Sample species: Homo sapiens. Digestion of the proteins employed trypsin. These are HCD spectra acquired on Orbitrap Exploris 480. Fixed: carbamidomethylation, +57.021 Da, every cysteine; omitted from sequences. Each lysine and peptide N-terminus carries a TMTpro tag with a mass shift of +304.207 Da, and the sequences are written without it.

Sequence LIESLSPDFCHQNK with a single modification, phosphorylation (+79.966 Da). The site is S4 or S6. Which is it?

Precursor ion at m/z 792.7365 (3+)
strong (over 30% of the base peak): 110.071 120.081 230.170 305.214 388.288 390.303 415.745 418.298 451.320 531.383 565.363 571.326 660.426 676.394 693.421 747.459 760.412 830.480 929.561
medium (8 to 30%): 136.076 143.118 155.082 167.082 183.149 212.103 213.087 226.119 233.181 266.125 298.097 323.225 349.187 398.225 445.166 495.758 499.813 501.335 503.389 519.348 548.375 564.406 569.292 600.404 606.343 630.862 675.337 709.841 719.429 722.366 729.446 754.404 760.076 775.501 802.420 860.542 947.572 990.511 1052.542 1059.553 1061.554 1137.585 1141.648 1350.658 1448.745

The ions b4 at 747.459 and b5 at 860.542 fit S6 and not S4. The modification sits at S6, so the peptide is LIESLS[Phospho]PDFCHQNK.

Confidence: almost certain
Marked peaks:
- 110.071: immonium H
- 565.363: y2
- 451.320: y1
- 418.298: b1
- 660.426: b3
- 693.421: y3
- 305.214: intact tag
- 929.561: b6-H3PO4
- 531.383: b2
- 747.459: b4
- 830.480: y4
- 120.081: immonium F
- 390.303: a1
- 676.394: y3-NH3
- 415.745: y4²⁺
- 675.337: y8²⁺
- 1141.648: b8-H3PO4
- 990.511: y5
- 298.097: internal CH
- 266.125: internal HQ
- 569.292: y6²⁺
- 213.087: internal PD
- 1137.585: y6
- 1448.745: b10-H3PO4
- 729.446: b4-H2O
- 860.542: b5
- 760.076: prec-H3PO4³⁺
- 709.841: y9-H3PO4²⁺
- 495.758: y5²⁺
- 445.166: internal FCH
- 503.389: a2